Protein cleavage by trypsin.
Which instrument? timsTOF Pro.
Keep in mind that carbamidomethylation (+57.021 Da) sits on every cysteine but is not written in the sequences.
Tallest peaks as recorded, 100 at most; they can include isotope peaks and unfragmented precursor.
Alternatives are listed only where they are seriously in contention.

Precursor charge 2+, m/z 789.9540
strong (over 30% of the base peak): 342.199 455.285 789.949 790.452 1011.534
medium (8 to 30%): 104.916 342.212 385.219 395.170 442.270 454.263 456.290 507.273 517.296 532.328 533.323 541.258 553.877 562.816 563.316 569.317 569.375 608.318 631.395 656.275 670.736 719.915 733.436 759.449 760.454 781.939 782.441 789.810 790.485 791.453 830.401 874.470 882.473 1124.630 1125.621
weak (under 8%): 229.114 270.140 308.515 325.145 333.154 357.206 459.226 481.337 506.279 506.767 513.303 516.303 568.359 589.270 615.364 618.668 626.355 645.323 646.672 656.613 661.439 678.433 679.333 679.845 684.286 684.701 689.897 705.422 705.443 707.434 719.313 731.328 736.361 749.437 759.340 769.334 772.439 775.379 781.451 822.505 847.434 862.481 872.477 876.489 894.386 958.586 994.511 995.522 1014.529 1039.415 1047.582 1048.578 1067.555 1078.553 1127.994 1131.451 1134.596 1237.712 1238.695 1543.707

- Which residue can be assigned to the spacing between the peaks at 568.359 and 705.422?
  Delta = 137.063; match: histidine (H) (residue mass 137.059).

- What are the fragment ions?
  * 532.328 = y4+
* 631.395 = y5+
* 759.449 = y6+
* 874.470 = y7+
* 1011.534 = y8+
* 506.279 = y8++
* 1124.630 = y9+
* 562.816 = y9++
* 1237.712 = y10+
* 229.114 = b2+
* 342.199 = b3+
* 455.285 = b4+
* 568.359 = b5+
* 705.422 = b6+
* 1047.582 = b9+
* 994.511 = y8-NH3+
* 781.451 = prec-NH3++
* 789.949 = prec++
* 456.290 = b4+ M+1
* 563.316 = y9++ M+1
* 760.454 = y6+ M+1
* 790.452 = prec++ M+1
* 995.522 = y8-NH3+ M+1
* 1048.578 = b9+ M+1

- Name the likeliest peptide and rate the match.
  1. DLLLIHDQVPLFR (confident)

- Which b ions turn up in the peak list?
  b2, b3, b4, b5, b6 and b9.

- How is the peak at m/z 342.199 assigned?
  m/z 342.199 represents b3+, namely the first 3 residues (DLL), charge 1+.